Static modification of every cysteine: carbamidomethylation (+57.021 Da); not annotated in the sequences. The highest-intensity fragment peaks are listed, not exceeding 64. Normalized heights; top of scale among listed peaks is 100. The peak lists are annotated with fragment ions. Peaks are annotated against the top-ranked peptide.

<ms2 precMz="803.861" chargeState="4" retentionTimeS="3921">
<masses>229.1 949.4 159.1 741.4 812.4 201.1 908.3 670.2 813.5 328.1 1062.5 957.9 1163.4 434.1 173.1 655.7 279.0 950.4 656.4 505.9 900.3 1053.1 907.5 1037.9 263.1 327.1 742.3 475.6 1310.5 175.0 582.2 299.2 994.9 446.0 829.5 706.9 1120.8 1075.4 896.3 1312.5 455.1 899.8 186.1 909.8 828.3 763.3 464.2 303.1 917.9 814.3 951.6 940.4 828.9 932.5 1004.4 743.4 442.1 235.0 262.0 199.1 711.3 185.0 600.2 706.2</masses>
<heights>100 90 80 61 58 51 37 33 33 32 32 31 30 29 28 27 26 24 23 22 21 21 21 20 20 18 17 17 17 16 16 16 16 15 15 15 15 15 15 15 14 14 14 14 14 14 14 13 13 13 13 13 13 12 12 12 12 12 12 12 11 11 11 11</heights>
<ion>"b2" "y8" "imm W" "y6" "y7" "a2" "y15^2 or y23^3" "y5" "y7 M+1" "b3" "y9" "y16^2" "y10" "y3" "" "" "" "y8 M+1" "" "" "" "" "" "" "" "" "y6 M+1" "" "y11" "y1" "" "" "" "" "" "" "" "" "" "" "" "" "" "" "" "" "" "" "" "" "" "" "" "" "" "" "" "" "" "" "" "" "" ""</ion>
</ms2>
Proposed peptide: VEVYYDGQWGTVCDDDFTIHAAHVVCR (confident)
PTMs: only the fixed ones
Share of listed intensity explained: 52%
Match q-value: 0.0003
Observed mass: 3211.415 Da

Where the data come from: Protein digestion was performed with trypsin. The technique used to fragment the peptides was HCD. Low-resolution MS/MS; allow 0.5 m/z on fragment masses.